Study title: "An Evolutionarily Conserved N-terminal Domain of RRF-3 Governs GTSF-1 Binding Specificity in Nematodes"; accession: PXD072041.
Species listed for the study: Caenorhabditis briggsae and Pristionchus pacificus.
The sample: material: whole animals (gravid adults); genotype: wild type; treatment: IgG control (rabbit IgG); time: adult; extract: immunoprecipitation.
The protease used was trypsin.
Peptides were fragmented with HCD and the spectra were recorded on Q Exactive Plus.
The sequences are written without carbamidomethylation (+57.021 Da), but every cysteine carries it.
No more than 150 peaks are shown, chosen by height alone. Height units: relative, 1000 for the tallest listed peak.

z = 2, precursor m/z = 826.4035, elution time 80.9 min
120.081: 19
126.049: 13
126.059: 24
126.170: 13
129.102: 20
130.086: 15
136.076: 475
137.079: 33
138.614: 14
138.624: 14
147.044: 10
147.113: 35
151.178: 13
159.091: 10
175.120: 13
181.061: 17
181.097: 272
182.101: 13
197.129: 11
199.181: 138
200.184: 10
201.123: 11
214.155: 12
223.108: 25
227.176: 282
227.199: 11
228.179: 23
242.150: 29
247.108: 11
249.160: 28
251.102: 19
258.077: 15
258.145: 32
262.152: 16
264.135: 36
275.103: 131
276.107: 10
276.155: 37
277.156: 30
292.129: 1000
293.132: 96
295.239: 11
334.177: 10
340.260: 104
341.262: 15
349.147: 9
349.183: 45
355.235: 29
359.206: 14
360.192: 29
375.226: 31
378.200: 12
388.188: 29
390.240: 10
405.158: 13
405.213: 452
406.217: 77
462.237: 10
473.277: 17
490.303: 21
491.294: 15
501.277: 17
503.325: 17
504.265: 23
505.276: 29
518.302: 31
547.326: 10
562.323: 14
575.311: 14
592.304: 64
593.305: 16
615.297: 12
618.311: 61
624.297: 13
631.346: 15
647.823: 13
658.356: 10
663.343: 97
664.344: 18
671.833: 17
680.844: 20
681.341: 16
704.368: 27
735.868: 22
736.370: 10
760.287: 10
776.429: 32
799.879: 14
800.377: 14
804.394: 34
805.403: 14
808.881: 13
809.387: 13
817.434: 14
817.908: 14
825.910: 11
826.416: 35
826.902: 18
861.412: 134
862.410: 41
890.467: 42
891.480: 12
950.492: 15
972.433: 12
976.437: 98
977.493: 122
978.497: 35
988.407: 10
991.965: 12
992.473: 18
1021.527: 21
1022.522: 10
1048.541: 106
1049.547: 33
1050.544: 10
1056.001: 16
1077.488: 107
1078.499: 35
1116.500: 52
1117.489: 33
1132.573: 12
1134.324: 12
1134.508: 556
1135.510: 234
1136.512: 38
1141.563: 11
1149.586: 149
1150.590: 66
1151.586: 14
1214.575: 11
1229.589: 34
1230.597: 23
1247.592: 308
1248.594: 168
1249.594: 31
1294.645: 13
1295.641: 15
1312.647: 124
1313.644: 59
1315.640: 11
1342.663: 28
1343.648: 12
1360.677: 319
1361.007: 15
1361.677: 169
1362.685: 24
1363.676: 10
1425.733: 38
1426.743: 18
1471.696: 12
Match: YQLLGTDGWNEVEK
ID confidence: almost certain, 99%
Close rivals: none in contention
PTMs: none
Formula: C74H110N18O25
Calculated monoisotopic mass: 1650.7890 Da
Order not fixed by the main ion series: Y1-Q2
Annotation:
147.113  y1
276.155  y2
375.226  y3
504.265  y4
618.311  y5
804.394  y6
861.412  y7
976.437  y8
1077.488  y9
1134.508  y10
1247.592  y11
624.297  y11++
1360.677  y12
680.844  y12++
292.129  b2
405.213  b3
518.302  b4
129.102  y1-H2O
130.086  y1-NH3
258.145  y2-H2O
1116.500  y10-H2O
1117.489  y10-NH3
1229.589  y11-H2O
615.297  y11-H2O++
1342.663  y12-H2O
1343.648  y12-NH3
671.833  y12-H2O++
1471.696  y13-NH3
735.868  y13-H2O++
275.103  b2-NH3
388.188  b3-NH3
501.277  b4-NH3
658.356  b6-H2O
264.135  a2
490.303  a4
199.181  int LL-CO
214.155  int QL-CO
227.176  int LL
242.150  int QL
355.235  int QLL
136.076  Y immonium
159.091  W immonium
137.079  Y immonium isotope
200.184  int LL-CO isotope
228.179  int LL isotope
276.107  b2-NH3 isotope
293.132  b2 isotope
406.217  b3 isotope
681.341  y12++ isotope
736.370  y13-H2O++ isotope
805.403  y6 isotope
862.410  y7 isotope
1078.499  y9 isotope
1135.510  y10 isotope
1136.512  y10 2nd isotope
1230.597  y11-H2O isotope
1248.594  y11 isotope
1249.594  y11 2nd isotope
1361.677  y12 isotope
1362.685  y12 2nd isotope
1363.676  y12 3rd isotope